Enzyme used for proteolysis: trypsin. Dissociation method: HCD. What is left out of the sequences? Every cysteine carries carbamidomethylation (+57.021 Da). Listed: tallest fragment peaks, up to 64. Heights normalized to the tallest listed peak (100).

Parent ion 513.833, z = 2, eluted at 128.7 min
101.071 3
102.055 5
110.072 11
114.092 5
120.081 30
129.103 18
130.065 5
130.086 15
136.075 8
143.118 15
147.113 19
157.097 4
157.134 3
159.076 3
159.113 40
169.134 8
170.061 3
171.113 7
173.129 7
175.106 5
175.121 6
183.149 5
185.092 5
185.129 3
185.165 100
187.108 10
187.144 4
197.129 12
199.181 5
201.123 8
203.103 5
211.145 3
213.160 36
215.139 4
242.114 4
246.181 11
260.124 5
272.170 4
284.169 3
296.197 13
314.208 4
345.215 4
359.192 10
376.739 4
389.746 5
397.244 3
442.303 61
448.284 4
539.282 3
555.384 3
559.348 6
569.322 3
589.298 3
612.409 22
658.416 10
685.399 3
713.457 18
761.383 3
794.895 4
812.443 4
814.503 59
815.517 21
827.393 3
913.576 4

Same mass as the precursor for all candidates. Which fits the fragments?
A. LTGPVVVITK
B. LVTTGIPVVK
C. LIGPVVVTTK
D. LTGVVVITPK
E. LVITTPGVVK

Selected: B, LVTTGIPVVK. Matched ions (b and y): 3 for A, 10 for B, 3 for C, 4 for D and 5 for E.

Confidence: secure
Ion assignments:
| m/z | ion |
|---|---|
| 129.103 | y1-H2O+ |
| 130.086 | y1-NH3+ |
| 143.118 | GI-CO internal |
| 147.113 | y1+ |
| 159.076 | TG internal |
| 169.134 | PV-CO internal |
| 171.113 | GI internal |
| 173.129 | VT-CO internal |
| 175.106 | TT-CO internal |
| 183.149 | IP-CO internal |
| 185.092 | TT-H2O internal |
| 185.165 | a2+ |
| 197.129 | PV internal |
| 201.123 | VT internal |
| 203.103 | TT internal |
| 211.145 | IP internal |
| 213.160 | b2+ |
| 242.114 | TTG-H2O internal |
| 246.181 | y2+ |
| 260.124 | TTG internal |
| 296.197 | b3-H2O+ |
| 314.208 | b3+ |
| 359.192 | VTTG internal |
| 397.244 | b4-H2O+ |
| 442.303 | y4+ |
| 448.284 | y9-H2O++ |
| 555.384 | y5+ |
| 612.409 | y6+ |
| 713.457 | y7+ |
| 814.503 | y8+ |
| 913.576 | y9+ |